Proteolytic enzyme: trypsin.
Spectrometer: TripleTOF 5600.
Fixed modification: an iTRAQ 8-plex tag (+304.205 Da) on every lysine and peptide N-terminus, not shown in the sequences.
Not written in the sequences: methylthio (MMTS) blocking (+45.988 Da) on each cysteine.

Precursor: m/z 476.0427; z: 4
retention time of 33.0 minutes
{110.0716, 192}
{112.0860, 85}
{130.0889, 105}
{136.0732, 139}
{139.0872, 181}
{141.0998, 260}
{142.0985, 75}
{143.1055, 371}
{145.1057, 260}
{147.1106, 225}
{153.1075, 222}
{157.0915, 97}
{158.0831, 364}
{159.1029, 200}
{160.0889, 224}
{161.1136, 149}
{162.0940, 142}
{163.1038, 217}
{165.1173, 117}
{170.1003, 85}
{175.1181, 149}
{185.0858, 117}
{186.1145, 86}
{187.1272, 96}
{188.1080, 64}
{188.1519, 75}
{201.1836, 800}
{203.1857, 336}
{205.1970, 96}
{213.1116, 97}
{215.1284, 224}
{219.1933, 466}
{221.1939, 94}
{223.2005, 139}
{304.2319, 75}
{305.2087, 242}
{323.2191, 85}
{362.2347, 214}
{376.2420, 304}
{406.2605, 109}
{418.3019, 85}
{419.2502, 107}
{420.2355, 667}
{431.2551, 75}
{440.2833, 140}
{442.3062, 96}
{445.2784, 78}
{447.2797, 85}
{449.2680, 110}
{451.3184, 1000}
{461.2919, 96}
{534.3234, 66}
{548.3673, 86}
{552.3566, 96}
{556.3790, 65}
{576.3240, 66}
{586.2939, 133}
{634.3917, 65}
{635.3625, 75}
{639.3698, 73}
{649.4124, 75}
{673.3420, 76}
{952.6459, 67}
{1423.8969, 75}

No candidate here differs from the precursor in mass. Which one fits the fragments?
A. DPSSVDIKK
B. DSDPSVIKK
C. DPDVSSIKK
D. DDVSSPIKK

Best fit: A
Matched b and y ions per candidate: 5 for A, 3 for B, 3 for C and 3 for D.

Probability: 99%
Fragment matches: 451.3184 [y1] | 420.2355 [b1] | 305.2087 [tag ion] | 442.3062 [y2^2] | 673.3420 [b4-H2O] | 649.4124 [y6^2] | 576.3240 [a3] | 556.3790 [y4^2]